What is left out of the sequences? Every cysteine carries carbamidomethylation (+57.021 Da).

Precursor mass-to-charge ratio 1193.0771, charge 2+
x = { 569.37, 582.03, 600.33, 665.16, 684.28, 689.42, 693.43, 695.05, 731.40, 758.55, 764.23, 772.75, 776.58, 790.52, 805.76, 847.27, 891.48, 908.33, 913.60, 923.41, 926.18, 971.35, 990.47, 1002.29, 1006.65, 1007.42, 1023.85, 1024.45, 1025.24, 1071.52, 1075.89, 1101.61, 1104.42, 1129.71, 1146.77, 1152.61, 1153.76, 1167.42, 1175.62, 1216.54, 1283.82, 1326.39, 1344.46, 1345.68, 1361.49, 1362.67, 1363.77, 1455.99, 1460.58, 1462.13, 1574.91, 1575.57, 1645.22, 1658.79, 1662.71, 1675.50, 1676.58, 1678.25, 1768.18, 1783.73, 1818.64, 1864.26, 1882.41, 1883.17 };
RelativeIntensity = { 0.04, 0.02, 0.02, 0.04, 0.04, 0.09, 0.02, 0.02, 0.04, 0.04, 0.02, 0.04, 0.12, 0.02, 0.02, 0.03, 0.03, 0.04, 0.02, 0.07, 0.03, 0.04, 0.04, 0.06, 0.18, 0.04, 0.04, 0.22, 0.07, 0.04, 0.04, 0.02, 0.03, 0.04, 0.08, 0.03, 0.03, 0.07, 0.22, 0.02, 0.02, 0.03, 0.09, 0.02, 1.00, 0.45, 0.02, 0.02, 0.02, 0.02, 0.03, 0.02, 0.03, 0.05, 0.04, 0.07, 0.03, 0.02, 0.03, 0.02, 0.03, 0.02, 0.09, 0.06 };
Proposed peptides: {"YAFGQE[Methyl]TNVPLNNFSADQVTR": "85%", "something unlisted": "15%"}
Molecular formula: C105H157N29O35
Precursor mass error: -0.0 ppm
Backbone bonds with an ion: 6 of 20
Source protein: NADH dehydrogenase [ubiquinone] 1 alpha subcomplex subunit 2 (NDUFA2, O43678)
Protein positions: 69-89
Neutral mass: 2384.140 Da
Order not fixed by the main ion series: Y1-T7, P10-N13, A16-R21
Fragment annotation: [(689.42, "y6"), (776.58, "y7"), (908.33, "b8-NH3"), (923.41, "y8"), (1006.65, "b9-H2O"), (1024.45, "b9"), (1104.42, "b10-NH3"), (1216.54, "b11-H2O"), (1344.46, "y12-NH3"), (1361.49, "y12"), (1362.67, "y12 isotope"), (1460.58, "y13"), (1574.91, "y14"), (1658.79, "y15-NH3")]

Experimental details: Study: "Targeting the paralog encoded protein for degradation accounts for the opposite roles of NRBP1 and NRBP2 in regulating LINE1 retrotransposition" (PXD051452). The material is from Homo sapiens. For digestion, trypsin was used. Low-resolution MS/MS; allow 0.5 m/z on fragment masses.